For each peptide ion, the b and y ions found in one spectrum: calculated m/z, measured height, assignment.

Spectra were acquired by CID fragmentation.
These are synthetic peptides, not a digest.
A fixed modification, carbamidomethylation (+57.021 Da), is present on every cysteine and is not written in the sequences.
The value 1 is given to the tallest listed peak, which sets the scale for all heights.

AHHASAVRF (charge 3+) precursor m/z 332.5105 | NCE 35
mass=166.086 | rel=0.09 | label=y1+,
mass=173.585 | rel=0.05 | label=b3++,
mass=209.103 | rel=0.36 | label=b2+,
mass=211.132 | rel=0.05 | label=y3++,
mass=246.650 | rel=0.15 | label=y4++,
mass=252.619 | rel=0.96 | label=b5++,
mass=288.138 | rel=0.41 | label=b6++,
mass=290.166 | rel=0.19 | label=y5++,
mass=322.187 | rel=0.32 | label=y2+,
mass=325.685 | rel=0.24 | label=y6++,
mass=346.162 | rel=0.40 | label=b3+,
mass=394.214 | rel=0.34 | label=y7++,
mass=415.723 | rel=0.12 | label=b8++,
mass=417.199 | rel=0.19 | label=b4+,
mass=421.256 | rel=0.62 | label=y3+,
mass=462.744 | rel=0.64 | label=y8++,
mass=492.293 | rel=1.00 | label=y4+,
mass=504.231 | rel=0.06 | label=b5+,
mass=575.268 | rel=0.05 | label=b6+,
mass=579.325 | rel=0.33 | label=y5+,
mass=650.362 | rel=0.03 | label=y6+

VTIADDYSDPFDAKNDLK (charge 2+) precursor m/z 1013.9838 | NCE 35
mass=314.207 | rel=0.01 | label=b3+,
mass=375.224 | rel=0.01 | label=y3+,
mass=385.245 | rel=0.01 | label=b4+,
mass=489.267 | rel=0.04 | label=y4+,
mass=500.271 | rel=0.03 | label=b5+,
mass=581.791 | rel=0.01 | label=y10++,
mass=615.298 | rel=0.05 | label=b6+,
mass=617.362 | rel=0.03 | label=y5+,
mass=625.307 | rel=0.01 | label=y11++,
mass=688.399 | rel=0.19 | label=y6+,
mass=706.838 | rel=0.03 | label=y12++,
mass=764.352 | rel=0.07 | label=y13++,
mass=778.362 | rel=0.04 | label=b7+,
mass=803.426 | rel=0.05 | label=y7+,
mass=821.865 | rel=0.03 | label=y14++,
mass=826.876 | rel=0.01 | label=b15++,
mass=857.384 | rel=0.11 | label=y15++,
mass=865.394 | rel=0.02 | label=b8+,
mass=884.389 | rel=0.03 | label=b16++,
mass=913.926 | rel=0.10 | label=y16++,
mass=940.931 | rel=0.02 | label=b17++,
mass=950.494 | rel=0.04 | label=y8+,
mass=964.450 | rel=0.06 | label=y17++,
mass=980.421 | rel=0.32 | label=b9+,
mass=1047.547 | rel=1.00 | label=y9+,
mass=1077.474 | rel=0.01 | label=b10+,
mass=1162.574 | rel=0.09 | label=y10+,
mass=1224.542 | rel=0.01 | label=b11+,
mass=1249.606 | rel=0.16 | label=y11+,
mass=1339.569 | rel=0.06 | label=b12+,
mass=1410.606 | rel=0.02 | label=b13+,
mass=1412.669 | rel=0.13 | label=y12+,
mass=1527.696 | rel=0.06 | label=y13+,
mass=1538.701 | rel=0.01 | label=b14+,
mass=1642.723 | rel=0.04 | label=y14+,
mass=1652.744 | rel=0.01 | label=b15+,
mass=1713.760 | rel=0.02 | label=y15+,
mass=1767.771 | rel=0.14 | label=b16+,
mass=1826.844 | rel=0.01 | label=y16+,
mass=1880.855 | rel=0.02 | label=b17+

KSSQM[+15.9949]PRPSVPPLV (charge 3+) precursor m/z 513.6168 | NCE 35
mass=152.087 | rel=0.01 | label=b3++,
mass=216.116 | rel=0.01 | label=b4++,
mass=216.134 | rel=0.01 | label=b2+,
mass=231.170 | rel=0.01 | label=y2+,
mass=303.166 | rel=0.01 | label=b3+,
mass=328.223 | rel=0.01 | label=y3+,
mass=338.160 | rel=0.01 | label=b6++,
mass=416.211 | rel=0.01 | label=b7++,
mass=425.276 | rel=0.09 | label=y4+,
mass=431.225 | rel=0.01 | label=b4+,
mass=464.737 | rel=0.01 | label=b8++,
mass=481.295 | rel=0.01 | label=y9++,
mass=508.253 | rel=0.01 | label=b9++,
mass=524.344 | rel=0.01 | label=y5+,
mass=554.813 | rel=0.01 | label=y10++,
mass=557.787 | rel=0.18 | label=b10++,
mass=606.314 | rel=0.03 | label=b11++,
mass=611.376 | rel=0.01 | label=y6+,
mass=618.842 | rel=0.01 | label=y11++,
mass=654.840 | rel=0.02 | label=b12++,
mass=662.358 | rel=0.01 | label=y12++,
mass=675.313 | rel=0.01 | label=b6+,
mass=705.874 | rel=0.02 | label=y13++,
mass=708.429 | rel=0.01 | label=y7+,
mass=711.382 | rel=1.00 | label=b13++,
mass=831.414 | rel=0.01 | label=b7+,
mass=864.530 | rel=0.01 | label=y8+,
mass=928.467 | rel=0.01 | label=b8+,
mass=961.583 | rel=0.01 | label=y9+,
mass=1114.567 | rel=0.01 | label=b10+

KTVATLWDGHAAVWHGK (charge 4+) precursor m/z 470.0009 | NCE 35
mass=147.113 | rel=0.01 | label=y1+,
mass=171.100 | rel=0.02 | label=y3++,
mass=200.631 | rel=0.01 | label=b4++,
mass=204.134 | rel=0.01 | label=y2+,
mass=209.452 | rel=0.01 | label=y5+++,
mass=230.150 | rel=0.01 | label=b2+,
mass=233.131 | rel=0.01 | label=y6+++,
mass=251.155 | rel=0.02 | label=b5++,
mass=264.140 | rel=0.01 | label=y4++,
mass=307.697 | rel=0.02 | label=b6++,
mass=313.674 | rel=0.01 | label=y5++,
mass=321.503 | rel=0.02 | label=y9+++,
mass=329.218 | rel=0.01 | label=b3+,
mass=341.193 | rel=0.01 | label=y3+,
mass=349.193 | rel=0.01 | label=y6++,
mass=359.846 | rel=0.02 | label=y10+++,
mass=370.529 | rel=0.01 | label=b10+++,
mass=384.711 | rel=0.01 | label=y7++,
mass=394.208 | rel=0.01 | label=b11+++,
mass=400.255 | rel=0.07 | label=b4+,
mass=400.737 | rel=0.07 | label=b7++,
mass=421.872 | rel=0.19 | label=y11+++,
mass=453.241 | rel=0.03 | label=y8++,
mass=459.567 | rel=0.13 | label=y12+++,
mass=481.751 | rel=0.09 | label=y9++,
mass=493.249 | rel=0.01 | label=y13+++,
mass=501.303 | rel=0.18 | label=b5+,
mass=516.928 | rel=0.01 | label=y14+++,
mass=527.273 | rel=0.02 | label=y4+,
mass=539.265 | rel=0.27 | label=y10++,
mass=555.291 | rel=0.01 | label=b10++,
mass=558.623 | rel=0.01 | label=b15+++,
mass=583.634 | rel=0.08 | label=y16+++,
mass=590.809 | rel=0.01 | label=b11++,
mass=614.387 | rel=0.17 | label=b6+,
mass=626.328 | rel=0.03 | label=b12++,
mass=626.341 | rel=0.03 | label=y5+,
mass=632.305 | rel=1.00 | label=y11++,
mass=675.862 | rel=0.01 | label=b13++,
mass=688.847 | rel=0.07 | label=y12++,
mass=697.378 | rel=0.01 | label=y6+,
mass=739.370 | rel=0.02 | label=y13++,
mass=768.415 | rel=0.01 | label=y7+,
mass=768.902 | rel=0.01 | label=b14++,
mass=774.889 | rel=0.07 | label=y14++,
mass=800.466 | rel=0.01 | label=b7+,
mass=874.947 | rel=0.01 | label=y16++,
mass=905.474 | rel=0.01 | label=y8+,
mass=915.493 | rel=0.01 | label=b8+,
mass=962.495 | rel=0.01 | label=y9+,
mass=972.515 | rel=0.01 | label=b9+,
mass=1077.522 | rel=0.01 | label=y10+

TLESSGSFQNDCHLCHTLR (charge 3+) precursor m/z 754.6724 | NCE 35
mass=215.139 | rel=0.02 | label=b2+,
mass=288.203 | rel=0.01 | label=y2+,
mass=344.182 | rel=0.04 | label=b3+,
mass=389.251 | rel=0.01 | label=y3+,
mass=400.216 | rel=0.01 | label=y6++,
mass=431.214 | rel=0.02 | label=b4+,
mass=468.745 | rel=0.01 | label=y7++,
mass=518.246 | rel=0.01 | label=b5+,
mass=526.310 | rel=0.01 | label=y4+,
mass=548.761 | rel=0.04 | label=y8++,
mass=575.267 | rel=0.01 | label=b6+,
mass=606.274 | rel=0.02 | label=y9++,
mass=662.299 | rel=0.01 | label=b7+,
mass=663.296 | rel=0.04 | label=y10++,
mass=686.340 | rel=0.01 | label=y5+,
mass=727.325 | rel=0.07 | label=y11++,
mass=732.296 | rel=0.01 | label=b13++,
mass=799.424 | rel=0.01 | label=y6+,
mass=800.859 | rel=0.09 | label=y12++,
mass=809.368 | rel=0.01 | label=b8+,
mass=844.375 | rel=0.08 | label=y13++,
mass=868.854 | rel=0.01 | label=b15++,
mass=872.886 | rel=0.31 | label=y14++,
mass=916.402 | rel=0.19 | label=y15++,
mass=936.483 | rel=0.01 | label=y7+,
mass=937.383 | rel=0.01 | label=b16++,
mass=937.426 | rel=0.01 | label=b9+,
mass=959.918 | rel=0.52 | label=y16++,
mass=1024.439 | rel=1.00 | label=y17++,
mass=1051.469 | rel=0.01 | label=b10+,
mass=1080.981 | rel=0.01 | label=y18++,
mass=1096.514 | rel=0.01 | label=y8+,
mass=1166.496 | rel=0.01 | label=b11+,
mass=1211.541 | rel=0.01 | label=y9+,
mass=1325.584 | rel=0.01 | label=y10+,
mass=1326.527 | rel=0.01 | label=b12+

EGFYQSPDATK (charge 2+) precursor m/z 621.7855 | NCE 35
mass=187.071 | rel=0.03 | label=b2+,
mass=248.160 | rel=0.15 | label=y2+,
mass=266.142 | rel=0.01 | label=y5++,
mass=309.658 | rel=0.01 | label=y6++,
mass=319.198 | rel=0.26 | label=y3+,
mass=334.140 | rel=0.17 | label=b3+,
mass=373.688 | rel=0.01 | label=y7++,
mass=434.225 | rel=0.36 | label=y4+,
mass=455.219 | rel=0.25 | label=y8++,
mass=497.203 | rel=0.11 | label=b4+,
mass=528.753 | rel=0.23 | label=y9++,
mass=531.277 | rel=1.00 | label=y5+,
mass=557.264 | rel=0.02 | label=y10++,
mass=618.309 | rel=0.01 | label=y6+,
mass=625.262 | rel=0.01 | label=b5+,
mass=712.294 | rel=0.08 | label=b6+,
mass=746.368 | rel=0.91 | label=y7+,
mass=809.346 | rel=0.01 | label=b7+,
mass=909.431 | rel=0.51 | label=y8+,
mass=924.373 | rel=0.04 | label=b8+,
mass=995.411 | rel=0.05 | label=b9+,
mass=1056.500 | rel=0.03 | label=y9+,
mass=1096.458 | rel=0.04 | label=b10+,
mass=1113.521 | rel=0.01 | label=y10+

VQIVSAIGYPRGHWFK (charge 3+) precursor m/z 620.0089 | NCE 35
mass=228.134 | rel=0.08 | label=b2+,
mass=294.181 | rel=0.01 | label=y2+,
mass=341.218 | rel=0.04 | label=b3+,
mass=440.287 | rel=0.02 | label=b4+,
mass=464.251 | rel=0.01 | label=y7++,
mass=480.261 | rel=0.01 | label=y3+,
mass=527.319 | rel=0.01 | label=b5+,
mass=545.783 | rel=0.03 | label=y8++,
mass=574.293 | rel=0.04 | label=y9++,
mass=598.356 | rel=0.05 | label=b6+,
mass=630.835 | rel=0.02 | label=y10++,
mass=666.354 | rel=0.03 | label=y11++,
mass=674.341 | rel=0.01 | label=y5+,
mass=689.883 | rel=0.01 | label=b13++,
mass=709.870 | rel=0.15 | label=y12++,
mass=711.440 | rel=0.01 | label=b7+,
mass=759.404 | rel=0.20 | label=y13++,
mass=768.461 | rel=0.01 | label=b8+,
mass=782.923 | rel=0.55 | label=b14++,
mass=815.946 | rel=1.00 | label=y14++,
mass=856.457 | rel=0.01 | label=b15++,
mass=879.976 | rel=0.02 | label=y15++,
mass=927.495 | rel=0.01 | label=y7+,
mass=931.525 | rel=0.01 | label=b9+,
mass=1028.578 | rel=0.01 | label=b10+,
mass=1147.580 | rel=0.01 | label=y9+

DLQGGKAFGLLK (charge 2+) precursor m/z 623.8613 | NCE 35
mass=229.118 | rel=0.06 | label=b2+,
mass=260.197 | rel=0.09 | label=y2+,
mass=300.161 | rel=0.01 | label=b6++,
mass=357.177 | rel=0.05 | label=b3+,
mass=373.281 | rel=0.03 | label=y3+,
mass=409.214 | rel=0.01 | label=b8++,
mass=414.198 | rel=0.06 | label=b4+,
mass=417.266 | rel=0.01 | label=y8++,
mass=430.302 | rel=0.11 | label=y4+,
mass=437.725 | rel=0.01 | label=b9++,
mass=445.777 | rel=0.06 | label=y9++,
mass=471.220 | rel=0.04 | label=b5+,
mass=494.267 | rel=0.03 | label=b10++,
mass=509.806 | rel=0.39 | label=y10++,
mass=550.809 | rel=0.01 | label=b11++,
mass=566.348 | rel=0.82 | label=y11++,
mass=577.371 | rel=0.13 | label=y5+,
mass=599.315 | rel=0.03 | label=b6+,
mass=648.408 | rel=0.25 | label=y6+,
mass=670.352 | rel=0.07 | label=b7+,
mass=776.503 | rel=0.09 | label=y7+,
mass=817.420 | rel=0.08 | label=b8+,
mass=833.524 | rel=0.18 | label=y8+,
mass=874.442 | rel=0.05 | label=b9+,
mass=890.546 | rel=1.00 | label=y9+,
mass=987.526 | rel=0.25 | label=b10+,
mass=1018.604 | rel=0.12 | label=y10+,
mass=1100.610 | rel=0.25 | label=b11+

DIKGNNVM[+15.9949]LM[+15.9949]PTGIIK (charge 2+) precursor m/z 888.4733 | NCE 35
mass=260.197 | rel=0.04 | label=y2+,
mass=357.213 | rel=0.03 | label=b3+,
mass=373.281 | rel=0.02 | label=y3+,
mass=414.235 | rel=0.05 | label=b4+,
mass=430.302 | rel=0.09 | label=y4+,
mass=501.258 | rel=0.01 | label=b9++,
mass=518.282 | rel=0.01 | label=y9++,
mass=528.278 | rel=0.05 | label=b5+,
mass=531.350 | rel=0.02 | label=y5+,
mass=574.776 | rel=0.01 | label=b10++,
mass=623.302 | rel=0.01 | label=b11++,
mass=628.403 | rel=0.93 | label=y6+,
mass=642.321 | rel=0.08 | label=b6+,
mass=673.826 | rel=0.02 | label=b12++,
mass=702.336 | rel=0.05 | label=b13++,
mass=710.370 | rel=0.11 | label=y13++,
mass=741.389 | rel=0.15 | label=b7+,
mass=758.879 | rel=0.06 | label=b14++,
mass=774.418 | rel=0.77 | label=y14++,
mass=775.438 | rel=0.27 | label=y7+,
mass=830.960 | rel=1.00 | label=y15++,
mass=888.424 | rel=0.01 | label=b8+,
mass=888.522 | rel=0.01 | label=y8+,
mass=1001.508 | rel=0.12 | label=b9+,
mass=1035.558 | rel=0.35 | label=y9+,
mass=1134.626 | rel=0.15 | label=y10+,
mass=1148.544 | rel=0.32 | label=b10+,
mass=1245.597 | rel=0.01 | label=b11+,
mass=1248.669 | rel=0.10 | label=y11+,
mass=1346.644 | rel=0.05 | label=b12+,
mass=1362.712 | rel=0.07 | label=y12+,
mass=1403.666 | rel=0.03 | label=b13+,
mass=1419.733 | rel=0.40 | label=y13+,
mass=1516.750 | rel=0.11 | label=b14+,
mass=1547.828 | rel=0.01 | label=y14+,
mass=1629.834 | rel=0.07 | label=b15+

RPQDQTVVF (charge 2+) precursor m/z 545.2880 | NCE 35
mass=166.086 | rel=0.07 | label=y1+,
mass=249.127 | rel=0.01 | label=b4++,
mass=254.161 | rel=0.01 | label=b2+,
mass=265.155 | rel=0.37 | label=y2+,
mass=313.156 | rel=0.06 | label=b5++,
mass=364.223 | rel=0.02 | label=y3+,
mass=382.220 | rel=0.01 | label=b3+,
mass=413.214 | rel=0.23 | label=b7++,
mass=462.749 | rel=1.00 | label=b8++,
mass=465.271 | rel=0.01 | label=y4+,
mass=497.247 | rel=0.01 | label=b4+,
mass=593.329 | rel=0.01 | label=y5+,
mass=625.305 | rel=0.01 | label=b5+,
mass=708.356 | rel=0.01 | label=y6+,
mass=726.353 | rel=0.03 | label=b6+,
mass=825.421 | rel=0.75 | label=b7+,
mass=836.415 | rel=0.01 | label=y7+,
mass=924.490 | rel=0.16 | label=b8+,
mass=933.468 | rel=0.01 | label=y8+

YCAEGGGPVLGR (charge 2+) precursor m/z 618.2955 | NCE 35
mass=175.119 | rel=0.01 | label=y1+,
mass=232.140 | rel=0.16 | label=y2+,
mass=324.101 | rel=0.40 | label=b2+,
mass=328.198 | rel=0.01 | label=y7++,
mass=345.224 | rel=0.17 | label=y3+,
mass=356.709 | rel=0.01 | label=y8++,
mass=395.138 | rel=0.15 | label=b3+,
mass=421.230 | rel=0.01 | label=y9++,
mass=444.293 | rel=0.01 | label=y4+,
mass=456.749 | rel=0.01 | label=y10++,
mass=524.181 | rel=0.26 | label=b4+,
mass=536.764 | rel=0.14 | label=y11++,
mass=541.346 | rel=0.13 | label=y5+,
mass=581.202 | rel=0.05 | label=b5+,
mass=598.367 | rel=0.14 | label=y6+,
mass=638.224 | rel=0.04 | label=b6+,
mass=655.389 | rel=0.21 | label=y7+,
mass=695.245 | rel=0.04 | label=b7+,
mass=712.410 | rel=0.66 | label=y8+,
mass=792.298 | rel=0.01 | label=b8+,
mass=841.453 | rel=0.40 | label=y9+,
mass=891.367 | rel=0.11 | label=b9+,
mass=912.490 | rel=1.00 | label=y10+,
mass=1004.451 | rel=0.19 | label=b10+,
mass=1061.472 | rel=0.03 | label=b11+,
mass=1072.520 | rel=0.01 | label=y11+